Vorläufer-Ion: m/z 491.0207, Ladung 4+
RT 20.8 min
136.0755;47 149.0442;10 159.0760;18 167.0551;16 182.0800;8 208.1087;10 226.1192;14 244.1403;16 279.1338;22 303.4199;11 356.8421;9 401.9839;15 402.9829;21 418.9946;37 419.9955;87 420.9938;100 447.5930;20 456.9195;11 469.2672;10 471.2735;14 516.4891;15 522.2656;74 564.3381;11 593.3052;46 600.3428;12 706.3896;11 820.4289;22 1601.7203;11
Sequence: TGDKVYVHLKNLASRPY
Match confidence: probable, 90%
Mods: none
Calculated monoisotopic mass: 1960.0530 Da
Precursor error: +0.3 ppm
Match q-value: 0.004
Protein match: Ceruloplasmin (CP, P00450)
Protein positions: 101-117
Organism: Homo sapiens
Peak identities: [(136.0755, "imm Y"), (159.0760, "b2+"), (182.0800, "y1+"), (279.1338, "y2+"), (456.9195, "b12+++"), (522.2656, "y4+"), (593.3052, "y5+"), (706.3896, "y6+"), (820.4289, "y7+")]

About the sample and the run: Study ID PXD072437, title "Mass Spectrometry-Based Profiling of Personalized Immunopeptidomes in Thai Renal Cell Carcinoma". The sample analysed here came from Homo sapiens. Sample details: material: kidney tumour tissue; clinical group: renal cell carcinoma; extract: HLA class I immunopeptides (W6/32 immunoprecipitation); fraction: 4. These are peptides measured without any protease digest. Note that the instrument was Q Exactive HF.